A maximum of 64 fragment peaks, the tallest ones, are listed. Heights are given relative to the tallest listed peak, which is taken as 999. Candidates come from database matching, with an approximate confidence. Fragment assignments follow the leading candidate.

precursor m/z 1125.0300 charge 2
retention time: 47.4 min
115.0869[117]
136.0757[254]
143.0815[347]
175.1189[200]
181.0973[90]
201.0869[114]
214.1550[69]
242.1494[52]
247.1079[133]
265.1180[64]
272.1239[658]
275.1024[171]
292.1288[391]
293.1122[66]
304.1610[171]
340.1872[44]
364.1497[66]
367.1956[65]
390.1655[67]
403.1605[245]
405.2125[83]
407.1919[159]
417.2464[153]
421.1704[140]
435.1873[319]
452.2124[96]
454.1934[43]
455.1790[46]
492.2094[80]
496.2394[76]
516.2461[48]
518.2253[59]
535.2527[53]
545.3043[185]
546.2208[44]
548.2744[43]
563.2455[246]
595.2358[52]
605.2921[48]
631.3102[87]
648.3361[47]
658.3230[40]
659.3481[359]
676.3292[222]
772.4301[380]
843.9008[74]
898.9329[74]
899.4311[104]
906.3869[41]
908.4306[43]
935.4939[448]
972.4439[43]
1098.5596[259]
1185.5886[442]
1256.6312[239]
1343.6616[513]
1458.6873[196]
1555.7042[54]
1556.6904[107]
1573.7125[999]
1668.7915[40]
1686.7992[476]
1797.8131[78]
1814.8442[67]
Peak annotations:
175.1189 → y1
304.1610 → y2
417.2464 → y3
545.3043 → y4
659.3481 → y5
772.4301 → y6
935.4939 → y7
1098.5596 → y8
1185.5886 → y9
1256.6312 → y10
1343.6616 → y11
1458.6873 → y12
1573.7125 → y13
1686.7992 → y14
843.9008 → y14^2+
1814.8442 → y15
143.0815 → b2
272.1239 → b3
435.1873 → b4
563.2455 → b5
676.3292 → b6
906.3869 → b8
1555.7042 → y13-H2O
1556.6904 → y13-NH3
1668.7915 → y14-H2O
1797.8131 → y15-NH3
898.9329 → y15-H2O^2+
546.2208 → b5-NH3
658.3230 → b6-H2O
115.0869 → a2
407.1919 → a4
535.2527 → a5
648.3361 → a6
201.0869 → internal-AE
214.1550 → internal-QL-CO
242.1494 → internal-QL
265.1180 → internal-EY-CO
275.1024 → internal-EY-H2O
292.1288 → internal-YQ
293.1122 → internal-EY
364.1497 → internal-AEY
403.1605 → internal-EYQ-H2O
405.2125 → internal-YQL
421.1704 → internal-EYQ
492.2094 → internal-AEYQ
136.0757 → imm. Y
899.4311 → y15-H2O^2+ isotope
Possible sequences:
- AAEYQLN[Deamidated]DSASYYLNQLER: 0.90
PTMs: deamidation on N7
Theoretical neutral mass: 2248.0284 Da
Precursor error: +7.6 ppm
Share of listed intensity explained: 90%
Order not fixed by the main ion series: none

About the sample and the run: The sample under study is from Homo sapiens. Enzyme: trypsin. Fragmentation was carried out by HCD.